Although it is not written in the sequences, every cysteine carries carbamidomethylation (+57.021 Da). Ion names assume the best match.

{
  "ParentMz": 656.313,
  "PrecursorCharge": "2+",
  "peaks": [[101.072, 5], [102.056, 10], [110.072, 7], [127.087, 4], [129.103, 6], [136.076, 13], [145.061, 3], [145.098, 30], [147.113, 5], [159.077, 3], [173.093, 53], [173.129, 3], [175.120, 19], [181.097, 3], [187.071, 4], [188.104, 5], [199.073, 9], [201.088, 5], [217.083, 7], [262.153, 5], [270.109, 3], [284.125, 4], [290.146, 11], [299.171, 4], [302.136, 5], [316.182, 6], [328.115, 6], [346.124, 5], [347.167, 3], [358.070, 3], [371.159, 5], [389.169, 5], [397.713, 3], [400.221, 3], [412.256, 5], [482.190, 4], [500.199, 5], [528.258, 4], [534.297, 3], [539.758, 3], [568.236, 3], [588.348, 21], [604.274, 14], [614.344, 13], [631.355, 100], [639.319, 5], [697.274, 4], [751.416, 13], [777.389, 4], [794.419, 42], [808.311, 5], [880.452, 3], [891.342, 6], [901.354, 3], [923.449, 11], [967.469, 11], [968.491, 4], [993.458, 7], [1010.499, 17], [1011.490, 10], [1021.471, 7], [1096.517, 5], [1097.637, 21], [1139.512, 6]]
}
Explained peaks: 102.056 [immonium E]; 136.076 [immonium Y]; 145.098 [a2]; 173.093 [b2]; 175.120 [y1]; 199.073 [ES-H2O internal]; 201.088 [AE internal]; 217.083 [ES internal]; 262.153 [y2]; 284.125 [b3-H2O]; 302.136 [b3]; 316.182 [y5 2+]; 328.115 [ESE-H2O internal]; 346.124 [ESE internal]; 371.159 [b4-H2O]; 389.169 [b4]; 397.713 [y6 2+]; 500.199 [b5-H2O]; 534.297 [y4]; 631.355 [y5]; 777.389 [y6-NH3]; 794.419 [y6]; 993.458 [y8-NH3]; 1010.499 [y8]
Putative peptide: TAESEYPTK[Carbamyl]SR
Confidence in the match: probable
Modifications: carbamylation on K9
Monoisotopic mass: 1310.6103 Da
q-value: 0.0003
From protein: DNA gyrase subunit A (gyrA, A0A7H8UF28)
Location: 756-766
Protein's organism: Enterobacter cloacae
Measured neutral mass: 1310.611 Da
Order taken from the database: T1-A2, T8-K9

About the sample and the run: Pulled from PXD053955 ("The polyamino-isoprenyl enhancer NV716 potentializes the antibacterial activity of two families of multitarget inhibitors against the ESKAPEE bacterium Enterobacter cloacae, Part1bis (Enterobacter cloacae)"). Organism(s): Enterobacter cloacae. Digestion of the proteins employed trypsin. These spectra were measured on Q Exactive Plus. Fragment m/z values are singly charged equivalents where a charge could be assigned, and as recorded otherwise.